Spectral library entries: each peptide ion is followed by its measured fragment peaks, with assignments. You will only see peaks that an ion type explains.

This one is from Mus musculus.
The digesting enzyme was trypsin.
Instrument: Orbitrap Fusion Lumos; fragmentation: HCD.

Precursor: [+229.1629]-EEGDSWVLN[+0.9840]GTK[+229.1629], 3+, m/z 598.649
159.092 45 imm W
185.165 7 int. VL-CO
201.124 4 int. LN[+0.9840]-CO
213.160 4 int. VL
229.118 3 int. LN[+0.9840]
230.170 16 whole tag
258.671 2 y3-H2O²⁺
274.119 2 int. SW
316.185 2 y4-H2O²⁺
331.218 2 a1
359.213 6 b1
376.276 28 y1
459.314 3 y2-H2O
477.324 13 y2
488.256 8 b2
516.335 10 y3-H2O
534.346 63 y3
545.277 6 b3
631.362 16 y4-H2O
649.372 60 y4
660.304 64 b4
719.341 13 a5
729.326 25 b5-H2O
744.446 13 y5-H2O
747.336 100 b5
762.456 39 y5
843.514 2 y6-H2O
861.524 4 y6
905.420 50 a6
915.405 18 b6-H2O
933.415 70 b6
1004.489 6 a7
1032.484 19 b7
Confidence in the match: 99%

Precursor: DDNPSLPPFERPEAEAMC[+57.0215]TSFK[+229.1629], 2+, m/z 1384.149
120.081 8 imm F
167.081 9 int. PS-H2O
185.092 10 int. PS
212.103 10 int. NP
230.170 100 whole tag
231.061 15 b2
342.182 9 int. PPF
345.104 49 b3
376.276 70 y1
425.130 9 b4-NH3
442.157 14 b4
471.224 17 int. PPFE
511.179 27 b5-H2O
512.163 12 b5-NH3
523.344 40 y2
529.189 12 b5
610.376 38 y3
624.263 8 b6-H2O
627.325 14 int. PPFER
711.424 23 y4
828.409 15 y12²⁺
828.909 21 y12²⁺ 13C
871.454 25 y5
1002.495 18 y6
1054.506 7 y16-H2O²⁺
1055.005 25 y16-NH3²⁺
1055.504 51 y16-NH3²⁺ 13C
1063.516 44 y16²⁺
1073.532 26 y7
1202.575 9 y8
1203.587 12 y19-NH3²⁺
1212.102 8 y19²⁺
1260.617 15 y20-NH3²⁺
1269.123 9 y20²⁺
1273.612 18 y9
1375.645 22 prec-NH3²⁺
1494.686 9 b13
1495.688 12 b13 13C
1499.704 32 y11
1500.708 38 y11 13C
Confidence in the match: 99%

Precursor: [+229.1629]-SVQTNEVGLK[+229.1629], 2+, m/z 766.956
230.170 100 whole tag
289.207 17 a1
317.202 61 b1
345.141 4 int. TNE
376.276 57 y1
388.276 27 a2
398.260 4 b2-H2O
416.271 39 b2
473.200 4 int. QTNE
489.360 20 y2
516.335 14 a3
544.330 50 b3
546.382 82 y3
617.382 10 a4
645.378 22 b4
645.450 38 y4
731.426 7 a5
741.409 3 b5-H2O
756.481 8 y5-H2O
757.951 21 prec-H2O²⁺
758.443 30 prec-NH3²⁺
759.420 29 b5
774.493 20 y5
860.467 30 a6
870.452 5 b6-H2O
871.439 5 b6-NH3
871.510 4 y6-NH3
888.463 84 b6
888.534 27 y6
959.536 13 a7
987.531 40 b7
989.583 38 y7
1026.537 4 b8-H2O
1044.553 38 b8
1099.633 5 y8-H2O
1100.616 12 y8-NH3
1117.641 24 y8
1129.641 10 a9
1157.637 21 b9
1216.709 18 y9
Confidence in the match: 99%